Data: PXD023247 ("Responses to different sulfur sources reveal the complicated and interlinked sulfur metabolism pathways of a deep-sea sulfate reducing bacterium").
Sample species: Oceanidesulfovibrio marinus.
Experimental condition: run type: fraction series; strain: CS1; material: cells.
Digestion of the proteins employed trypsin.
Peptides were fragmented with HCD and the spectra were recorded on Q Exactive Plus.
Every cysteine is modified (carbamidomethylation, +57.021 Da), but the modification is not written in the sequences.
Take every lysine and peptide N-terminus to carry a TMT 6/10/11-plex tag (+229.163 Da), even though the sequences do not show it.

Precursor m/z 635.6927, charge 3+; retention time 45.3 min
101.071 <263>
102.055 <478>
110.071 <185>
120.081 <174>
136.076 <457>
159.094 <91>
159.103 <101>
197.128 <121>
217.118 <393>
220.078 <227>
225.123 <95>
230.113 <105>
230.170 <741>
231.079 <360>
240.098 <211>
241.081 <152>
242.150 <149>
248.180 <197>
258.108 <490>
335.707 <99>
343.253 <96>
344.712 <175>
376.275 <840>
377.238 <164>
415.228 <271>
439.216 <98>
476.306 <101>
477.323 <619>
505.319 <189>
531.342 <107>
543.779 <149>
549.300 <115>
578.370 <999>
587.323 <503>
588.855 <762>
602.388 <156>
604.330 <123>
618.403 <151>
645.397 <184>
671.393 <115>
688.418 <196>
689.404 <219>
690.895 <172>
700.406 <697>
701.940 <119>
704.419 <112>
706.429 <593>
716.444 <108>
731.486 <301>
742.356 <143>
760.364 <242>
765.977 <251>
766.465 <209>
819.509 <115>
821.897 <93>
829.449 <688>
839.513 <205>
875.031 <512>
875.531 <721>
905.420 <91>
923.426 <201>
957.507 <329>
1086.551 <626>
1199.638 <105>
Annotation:
376.275: y1 +K
477.323: y2 +T
578.370: y3 +T
706.429: y4 +Q
819.509: y5 +L
343.253: b1 +I
587.323: b3 +ED
700.406: b4 +L
829.449: b5 +E
957.507: b6 +Q
1086.551: b7 +E
1199.638: b8 +L
688.418: y4-H2O
689.404: y4-NH3
344.712: y4-H2O^2
101.071: immonium Q
102.055: immonium E
230.170: tag ion
Call: IEDLEQELQTTK, confident
Modifications: only the fixed ones | Calculated monoisotopic mass: 1904.0508 Da | Matched intensity: 46% | Bonds covered: 10 of 11 | Neutral mass: 1904.056 Da | Order not fixed by the main ion series: E2-D3